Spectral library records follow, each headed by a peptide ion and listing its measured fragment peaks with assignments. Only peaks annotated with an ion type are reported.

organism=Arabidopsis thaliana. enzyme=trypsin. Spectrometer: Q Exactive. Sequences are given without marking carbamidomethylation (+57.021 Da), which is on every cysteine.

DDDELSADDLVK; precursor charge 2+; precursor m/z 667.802
ion at 102.056, 2 <imm E>
ion at 129.103, 2 <y1-H2O>
ion at 130.086, 8 <y1-NH3>
ion at 147.113, 13 <y1>
ion at 159.077, 3 <int. SA>
ion at 201.124, 3 <int. LS>
ion at 203.067, 18 <a2>
ion at 217.083, 6 <int. DE-CO>
ion at 229.119, 4 <int. DL>
ion at 231.062, 33 <b2>
ion at 245.077, 34 <int. DE>
ion at 246.181, 12 <y2>
ion at 274.104, 8 <int. SAD>
ion at 328.076, 4 <b3-H2O>
ion at 340.151, 3 <int. DEL-H2O>
ion at 344.144, 2 <int. DDL>
ion at 346.089, 48 <b3>
ion at 358.162, 10 <int. DEL>
ion at 359.264, 12 <y3>
ion at 360.104, 7 <int. DDE>
ion at 389.131, 6 <int. SADD>
ion at 447.135, 8 <a4>
ion at 457.119, 8 <b4-H2O>
ion at 474.292, 14 <y4>
ion at 475.132, 23 <b4>
ion at 589.321, 8 <y5>
ion at 601.283, 3 <y11-H2O²⁺>
ion at 660.354, 24 <y6>
ion at 729.375, 2 <y7-H2O>
ion at 747.389, 100 <y7>
ion at 860.472, 57 <y8>
ion at 989.518, 14 <y9>
ion at 1104.549, 12 <y10>
Match probability: 0.99

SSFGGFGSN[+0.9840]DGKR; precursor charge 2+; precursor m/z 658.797
ion at 120.081, 100 <imm F>
ion at 175.119, 9 <y1>
ion at 360.236, 11 <y3>
ion at 475.263, 15 <y4>
ion at 571.769, 31 <y11²⁺>
ion at 734.343, 55 <y7>
ion at 938.432, 27 <y9>
ion at 995.452, 51 <y10>
Match probability: 0.98